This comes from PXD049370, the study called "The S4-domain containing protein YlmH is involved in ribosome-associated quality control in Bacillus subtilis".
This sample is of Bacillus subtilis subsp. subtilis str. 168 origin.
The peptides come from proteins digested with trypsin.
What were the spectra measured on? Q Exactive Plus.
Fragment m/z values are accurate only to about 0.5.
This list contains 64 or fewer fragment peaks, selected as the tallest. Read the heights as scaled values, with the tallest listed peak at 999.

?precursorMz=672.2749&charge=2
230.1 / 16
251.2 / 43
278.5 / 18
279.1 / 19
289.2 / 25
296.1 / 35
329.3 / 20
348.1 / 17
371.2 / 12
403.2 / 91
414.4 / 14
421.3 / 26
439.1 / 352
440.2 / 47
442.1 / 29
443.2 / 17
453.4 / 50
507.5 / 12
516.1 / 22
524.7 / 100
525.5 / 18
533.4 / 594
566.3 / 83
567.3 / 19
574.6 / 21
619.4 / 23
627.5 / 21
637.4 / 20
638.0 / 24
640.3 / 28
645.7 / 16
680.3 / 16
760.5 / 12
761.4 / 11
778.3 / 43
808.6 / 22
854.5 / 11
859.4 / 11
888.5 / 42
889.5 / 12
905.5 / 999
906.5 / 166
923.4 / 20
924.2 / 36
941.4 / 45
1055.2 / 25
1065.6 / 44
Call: DYC[+57.0215]PQNYNNR (high, 99%)
Molecular formula: C55H78N18O20S
Monoisotopic mass: 1342.5360 Da
Matched intensity: 79%
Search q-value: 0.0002
Protein match: Penicillin-binding protein 4 (pbpD, P40750)
Residues: 420-429
Protein's organism: Bacillus subtilis
Measured neutral mass: 1342.535 Da
Residues the ladder does not order: D1-Y2, P4-N6, N9-R10
Matched peaks: y7 905.5, y8++ 533.4, b3 439.1, y7 M+1 906.5, y3 403.2, y4 566.3, y7++ 453.4, b3 M+1 440.2, b7 941.4, y8 1065.6, b6 778.3, a2 251.2, y7-NH3 888.5, y2 289.2, y4 M+1 567.3, y7-NH3 M+1 889.5